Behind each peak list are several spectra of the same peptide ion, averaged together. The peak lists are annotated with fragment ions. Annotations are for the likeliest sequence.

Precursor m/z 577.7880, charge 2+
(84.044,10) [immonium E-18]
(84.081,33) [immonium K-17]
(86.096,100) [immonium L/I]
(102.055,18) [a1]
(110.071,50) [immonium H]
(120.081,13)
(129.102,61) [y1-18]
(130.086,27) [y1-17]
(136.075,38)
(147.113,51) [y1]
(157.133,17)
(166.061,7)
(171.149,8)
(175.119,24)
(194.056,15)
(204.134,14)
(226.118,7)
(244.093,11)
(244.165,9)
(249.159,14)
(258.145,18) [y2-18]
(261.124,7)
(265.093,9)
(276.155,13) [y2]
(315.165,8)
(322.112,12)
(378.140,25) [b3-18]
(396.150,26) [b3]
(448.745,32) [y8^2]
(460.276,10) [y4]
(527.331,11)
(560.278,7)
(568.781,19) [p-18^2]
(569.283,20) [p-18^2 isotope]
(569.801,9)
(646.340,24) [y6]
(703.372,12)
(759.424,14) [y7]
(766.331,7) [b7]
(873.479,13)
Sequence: EEHIADALEK
Certainty: confident
Modified residues: none | Molecular formula: C49H79N13O19 | Calculated mass: 1153.5615 Da | Intensity explained: 68% | Protein match: Succinate-semialdehyde dehydrogenase [NADP(+)] GabD (gabD, P25526) | Location: 341-350 | Protein's organism: Escherichia coli | Order not shown by the fragments: A5-D6

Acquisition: Derived from Escherichia coli. The technique used to fragment the peptides was HCD.